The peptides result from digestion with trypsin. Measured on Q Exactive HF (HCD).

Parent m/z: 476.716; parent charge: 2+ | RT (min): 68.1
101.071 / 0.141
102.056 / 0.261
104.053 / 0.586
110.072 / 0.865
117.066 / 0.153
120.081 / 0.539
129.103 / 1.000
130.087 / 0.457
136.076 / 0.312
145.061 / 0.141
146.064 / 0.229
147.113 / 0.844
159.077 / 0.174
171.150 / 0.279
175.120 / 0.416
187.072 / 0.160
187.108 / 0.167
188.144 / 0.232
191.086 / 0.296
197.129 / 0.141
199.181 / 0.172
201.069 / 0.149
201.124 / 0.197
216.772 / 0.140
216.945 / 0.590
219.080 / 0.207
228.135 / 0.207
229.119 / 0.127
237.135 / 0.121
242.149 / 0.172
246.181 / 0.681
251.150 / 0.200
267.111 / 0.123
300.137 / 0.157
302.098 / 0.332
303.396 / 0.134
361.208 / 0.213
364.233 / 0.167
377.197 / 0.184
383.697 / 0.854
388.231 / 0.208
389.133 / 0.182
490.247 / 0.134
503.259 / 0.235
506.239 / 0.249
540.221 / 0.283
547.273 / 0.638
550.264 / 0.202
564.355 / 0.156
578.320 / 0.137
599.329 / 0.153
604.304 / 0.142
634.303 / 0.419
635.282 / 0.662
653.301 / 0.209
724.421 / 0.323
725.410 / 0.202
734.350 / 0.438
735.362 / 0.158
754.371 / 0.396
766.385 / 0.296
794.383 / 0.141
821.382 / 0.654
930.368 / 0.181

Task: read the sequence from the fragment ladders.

Precursor record: m/z 476.716 | charge 2+ | neutral mass 951.417 Da.

Take water plus a proton (19.018) as the start and read the y series from the C-terminus:
y1 175.120: +156.102 = R
y3 377.197: +202.077 = a gap consistent with A + M, or D + S, or T + T
y4 506.239: +129.042 = E
y5 635.282: +129.043 = E
y6 734.350: +99.068 = V
y7 821.382: +87.032 = S
Taking the last y ion from MH+ leaves 131.04 = M

Result: MSVEE(202.077 Da)R, incomplete where a mass is shown.

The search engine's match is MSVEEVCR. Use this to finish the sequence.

Gap 202.077 -> VC (202.078)
Whole peptide: calculated 951.415 Da, measured 951.417.

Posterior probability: 99%
Assignments:
- y5+, 635.28
- y7+, 821.38
- immonium M, 104.05
- y6+, 734.35
- y1+, 175.12
- a2+, 191.09
- immonium E, 102.06
- y4+, 506.24
- b2+, 219.08
- y3+, 377.20
- b3-H2O+, 300.14
- b2-H2O+, 201.07